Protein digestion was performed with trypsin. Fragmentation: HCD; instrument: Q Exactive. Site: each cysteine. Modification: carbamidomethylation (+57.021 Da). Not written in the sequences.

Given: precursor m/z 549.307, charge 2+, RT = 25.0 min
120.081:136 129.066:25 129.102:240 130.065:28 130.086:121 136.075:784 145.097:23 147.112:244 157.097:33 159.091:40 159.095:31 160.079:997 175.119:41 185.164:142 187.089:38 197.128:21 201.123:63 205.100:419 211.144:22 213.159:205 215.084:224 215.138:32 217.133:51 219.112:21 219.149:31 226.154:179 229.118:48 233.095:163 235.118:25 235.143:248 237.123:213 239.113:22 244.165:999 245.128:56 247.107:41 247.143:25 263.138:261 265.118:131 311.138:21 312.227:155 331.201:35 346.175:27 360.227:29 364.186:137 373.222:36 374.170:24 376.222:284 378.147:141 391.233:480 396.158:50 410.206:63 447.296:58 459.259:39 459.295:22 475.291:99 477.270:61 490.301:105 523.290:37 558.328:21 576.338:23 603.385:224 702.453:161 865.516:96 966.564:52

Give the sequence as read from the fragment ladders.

The neutral mass is 1096.599 Da for the 2+ precursor at m/z 549.307.

y ions: C-terminus first, starting mass water plus a proton (19.018):
y1 147.112: +128.094 = K
y2 244.165: +97.053 = P
y3 391.233: +147.068 = F
y4 490.301: +99.068 = V
y5 603.385: +113.084 = L/I
y6 702.453: +99.068 = V
y7 865.516: +163.063 = Y
y8 966.564: +101.048 = T
Difference between MH+ and the last y ion: 131.04 = M

For the b series, read from the N-terminus and start from a proton (1.007):
b2 233.095: +232.088 = a gap that may be M + T (this step gives no order)
b3 396.158: +163.063 = Y

Spectrum assigned to MTYVLVFPK (calc. 1096.599 Da). The mass differences alone cannot distinguish L from I.

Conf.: confident
Fragment ions: 120.08: imm F, 129.10: y1-H2O, 130.09: y1-NH3, 136.08: imm Y, 147.11: y1, 185.16: int. VL-CO, 205.10: a2, 213.16: int. VL, 215.08: b2-H2O, 217.13: int. FP-CO, 219.15: int. VF-CO, 226.15: y2-H2O, 233.10: b2, 235.14: int. YV-CO, 237.12: int. TY-CO, 244.17: y2, 245.13: int. FP, 247.11: int. TY-H2O, 247.14: int. VF, 263.14: int. YV, 265.12: int. TY, 312.23: int. VLV, 346.18: int. TYV-H2O, 360.23: int. LVF, 364.19: int. TYV, 373.22: y3-H2O, 376.22: int. YVL, 378.15: b3-H2O, 391.23: y3, 396.16: b3, 459.30: int. VLVF, 475.29: int. YVLV, 477.27: int. TYVL, 490.30: y4, 603.39: y5, 702.45: y6, 865.52: y7, 966.56: y8